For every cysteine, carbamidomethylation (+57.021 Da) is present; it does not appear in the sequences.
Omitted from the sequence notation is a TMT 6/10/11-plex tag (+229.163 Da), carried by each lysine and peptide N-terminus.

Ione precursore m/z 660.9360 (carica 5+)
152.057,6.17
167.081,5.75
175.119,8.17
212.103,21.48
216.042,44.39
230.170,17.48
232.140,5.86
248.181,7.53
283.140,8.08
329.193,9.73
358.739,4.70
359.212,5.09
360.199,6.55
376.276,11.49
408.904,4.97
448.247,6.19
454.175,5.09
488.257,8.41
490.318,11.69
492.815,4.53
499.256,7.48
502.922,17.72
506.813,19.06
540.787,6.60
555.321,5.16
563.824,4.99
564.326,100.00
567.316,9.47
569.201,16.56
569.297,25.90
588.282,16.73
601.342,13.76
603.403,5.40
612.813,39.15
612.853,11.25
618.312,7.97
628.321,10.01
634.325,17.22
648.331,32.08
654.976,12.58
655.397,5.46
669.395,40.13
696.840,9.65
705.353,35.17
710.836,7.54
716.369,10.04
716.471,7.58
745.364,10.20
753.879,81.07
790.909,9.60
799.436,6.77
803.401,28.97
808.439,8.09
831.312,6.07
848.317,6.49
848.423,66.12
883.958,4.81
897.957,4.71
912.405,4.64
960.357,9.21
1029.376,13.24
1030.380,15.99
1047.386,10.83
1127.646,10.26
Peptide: EKPAQDPLY(+79.97)DVPNASGGQAGGPQRPGR
Reliability: confident
Chemical formula: C133[13C]8H225N40[15N]2O47P | Bond coverage: 18 of 26 | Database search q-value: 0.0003 | Taxon: Homo sapiens | Measured neutral mass: 3299.644 Da | Order not fixed by the main ion series: P3-Q5, G17-Q18, A19-R24
Peak assignments: 564.326 = b6++, 753.879 = y16++, 848.423 = b10++, 216.042 = imm. Y(ph), 669.395 = b8++, 612.813 = y13++, 705.353 = y15++, 648.331 = y14++, 569.297 = y12++, 212.103 = internal-PN, 506.813 = b5++, 502.922 = y16+++, 230.170 = cleaved tag, 569.201 = internal-DPLY(+79.97), 612.853 = b7++, 1127.646 = b6+, 745.364 = y16-NH3++, 329.193 = y3+, 696.840 = y15-NH3++, 790.909 = b9++, 175.119 = y1+, 283.140 = internal-PNA, 716.471 = b2+, 540.787 = y11++, 448.247 = y9++, 232.140 = y2+, 555.321 = b6-H2O++, 454.175 = internal-PLY(+79.97), 359.212 = b1+, 897.957 = b11++, 358.739 = b2++

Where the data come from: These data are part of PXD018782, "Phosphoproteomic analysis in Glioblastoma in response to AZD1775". The sample was sourced from Homo sapiens. Sample details: strain: patient-derived xenograft line GBM84; material: glioblastoma xenograft tumour tissue; health: glioblastoma; method: TMT6plex labelling. Protein digestion was performed with trypsin. Dissociation method: HCD.